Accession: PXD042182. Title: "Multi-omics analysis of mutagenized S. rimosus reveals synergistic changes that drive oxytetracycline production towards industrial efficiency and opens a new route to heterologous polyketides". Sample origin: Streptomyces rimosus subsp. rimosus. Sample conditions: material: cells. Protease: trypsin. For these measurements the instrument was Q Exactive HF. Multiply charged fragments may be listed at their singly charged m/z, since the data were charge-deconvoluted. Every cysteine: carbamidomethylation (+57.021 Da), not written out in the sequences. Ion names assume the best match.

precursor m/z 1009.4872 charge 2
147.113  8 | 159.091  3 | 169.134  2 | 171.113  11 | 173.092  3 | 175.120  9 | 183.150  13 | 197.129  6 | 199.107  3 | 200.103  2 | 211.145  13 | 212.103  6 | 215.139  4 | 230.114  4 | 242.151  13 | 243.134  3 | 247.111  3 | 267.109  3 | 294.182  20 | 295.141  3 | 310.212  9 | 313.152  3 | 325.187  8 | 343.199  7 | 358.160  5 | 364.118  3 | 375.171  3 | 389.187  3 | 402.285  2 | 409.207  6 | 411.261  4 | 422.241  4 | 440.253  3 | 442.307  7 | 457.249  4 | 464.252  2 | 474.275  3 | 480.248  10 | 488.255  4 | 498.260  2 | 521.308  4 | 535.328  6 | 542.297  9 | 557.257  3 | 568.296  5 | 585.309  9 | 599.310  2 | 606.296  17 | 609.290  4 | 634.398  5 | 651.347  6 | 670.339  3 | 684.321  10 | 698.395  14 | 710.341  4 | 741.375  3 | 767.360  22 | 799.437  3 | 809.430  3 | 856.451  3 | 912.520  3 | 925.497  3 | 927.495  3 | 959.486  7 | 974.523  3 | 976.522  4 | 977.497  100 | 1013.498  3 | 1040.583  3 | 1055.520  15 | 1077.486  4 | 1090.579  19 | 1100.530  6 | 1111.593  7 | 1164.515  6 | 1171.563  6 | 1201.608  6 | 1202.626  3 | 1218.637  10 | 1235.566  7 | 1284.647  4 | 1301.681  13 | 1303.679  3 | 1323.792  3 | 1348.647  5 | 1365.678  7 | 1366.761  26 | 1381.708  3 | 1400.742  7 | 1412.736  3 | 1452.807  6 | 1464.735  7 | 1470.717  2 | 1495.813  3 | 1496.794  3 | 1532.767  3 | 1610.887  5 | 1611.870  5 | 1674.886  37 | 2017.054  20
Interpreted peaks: 147.113 y1 | 606.296 y6 | 1077.486 y11 | 1164.515 y12 | 1235.566 y13 | 1348.647 y14 | 200.103 b3 | 557.257 b6 | 670.339 b7 | 542.297 y6-CH4SO | 1100.530 y12-CH4SO | 1171.563 y13-CH4SO | 1284.647 y14-CH4SO | 977.497 p-CH4SO^2+
Sequence: AGAIDELLASGALDDPSGM[+15.9949]AK, 90%
Mods: oxidation on M19; Elemental formula: C84H140N22O33S; Theoretical neutral mass: 2016.9674 Da; Precursor error: -3.7 ppm; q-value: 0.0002; From protein: PspA/IM30 family protein (SRIMR7_30185, A0ABY3ZD84); Species: Streptomyces rimosus; Observed mass: 2016.960 Da; Residues the ladder does not order: A1-A3, I4-E6, G11-D15, P16-A20